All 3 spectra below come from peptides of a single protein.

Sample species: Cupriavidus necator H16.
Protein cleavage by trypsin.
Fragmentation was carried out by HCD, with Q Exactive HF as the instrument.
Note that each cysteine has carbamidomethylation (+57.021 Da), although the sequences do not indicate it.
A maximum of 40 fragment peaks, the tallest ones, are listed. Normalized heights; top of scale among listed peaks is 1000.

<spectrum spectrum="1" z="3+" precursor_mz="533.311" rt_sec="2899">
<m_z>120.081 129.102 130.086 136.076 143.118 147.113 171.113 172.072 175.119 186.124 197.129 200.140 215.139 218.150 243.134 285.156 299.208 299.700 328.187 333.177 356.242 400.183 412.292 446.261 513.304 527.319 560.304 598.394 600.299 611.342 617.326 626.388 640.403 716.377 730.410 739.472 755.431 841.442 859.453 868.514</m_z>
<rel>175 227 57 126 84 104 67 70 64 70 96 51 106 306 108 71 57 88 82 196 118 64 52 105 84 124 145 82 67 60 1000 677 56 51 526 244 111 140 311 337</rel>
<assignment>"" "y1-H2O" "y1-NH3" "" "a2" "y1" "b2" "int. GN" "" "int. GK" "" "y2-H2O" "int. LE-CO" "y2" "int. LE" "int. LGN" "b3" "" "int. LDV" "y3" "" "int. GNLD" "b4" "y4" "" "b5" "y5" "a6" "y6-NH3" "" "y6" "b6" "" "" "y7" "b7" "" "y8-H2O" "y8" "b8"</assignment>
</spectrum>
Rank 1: LGKLDVLELGNLDAK, confident

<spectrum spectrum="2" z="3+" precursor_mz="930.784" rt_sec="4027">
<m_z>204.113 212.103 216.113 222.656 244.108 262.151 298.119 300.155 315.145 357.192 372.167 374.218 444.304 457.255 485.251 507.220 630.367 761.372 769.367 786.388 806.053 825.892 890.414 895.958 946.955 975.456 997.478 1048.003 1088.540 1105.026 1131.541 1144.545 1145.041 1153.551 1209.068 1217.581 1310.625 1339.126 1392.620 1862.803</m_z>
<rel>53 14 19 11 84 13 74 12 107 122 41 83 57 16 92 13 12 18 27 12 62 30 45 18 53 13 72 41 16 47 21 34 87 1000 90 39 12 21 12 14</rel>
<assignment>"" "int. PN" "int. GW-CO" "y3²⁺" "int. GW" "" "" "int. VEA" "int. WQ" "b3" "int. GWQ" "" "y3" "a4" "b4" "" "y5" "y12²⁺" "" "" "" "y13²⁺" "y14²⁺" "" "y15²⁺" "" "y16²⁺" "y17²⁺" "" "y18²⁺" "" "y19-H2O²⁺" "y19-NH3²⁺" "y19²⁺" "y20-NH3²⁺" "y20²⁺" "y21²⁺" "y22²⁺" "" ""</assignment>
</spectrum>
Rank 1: LGWQPNTTLEELCQMMVEADLRR, confident

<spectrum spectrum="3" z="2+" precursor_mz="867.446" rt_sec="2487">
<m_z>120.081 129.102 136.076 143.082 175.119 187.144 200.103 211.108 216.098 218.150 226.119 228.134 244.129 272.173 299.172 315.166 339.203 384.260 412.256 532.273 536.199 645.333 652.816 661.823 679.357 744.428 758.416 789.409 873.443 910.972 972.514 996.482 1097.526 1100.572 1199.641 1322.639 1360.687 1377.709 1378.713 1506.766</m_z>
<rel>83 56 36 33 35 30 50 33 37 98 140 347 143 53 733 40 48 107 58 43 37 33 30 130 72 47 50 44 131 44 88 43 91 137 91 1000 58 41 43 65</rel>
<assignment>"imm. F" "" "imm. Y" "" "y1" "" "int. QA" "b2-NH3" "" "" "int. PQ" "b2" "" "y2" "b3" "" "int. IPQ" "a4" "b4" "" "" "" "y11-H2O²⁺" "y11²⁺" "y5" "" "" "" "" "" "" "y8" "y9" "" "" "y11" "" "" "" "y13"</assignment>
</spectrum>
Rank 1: VQAIPQTESTPFYPR, confident

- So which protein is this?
  GDP-mannose 4,6-dehydratase (gmd, Q0K7P5).

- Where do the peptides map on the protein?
  VQAIPQTESTPFYPR (136-150), LGKLDVLELGNLDAK (206-220), LGWQPNTTLEELCQMMVEADLRR (317-339).

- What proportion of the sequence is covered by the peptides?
  Of the 346 residues in the protein, the peptides cover 53, or 15%.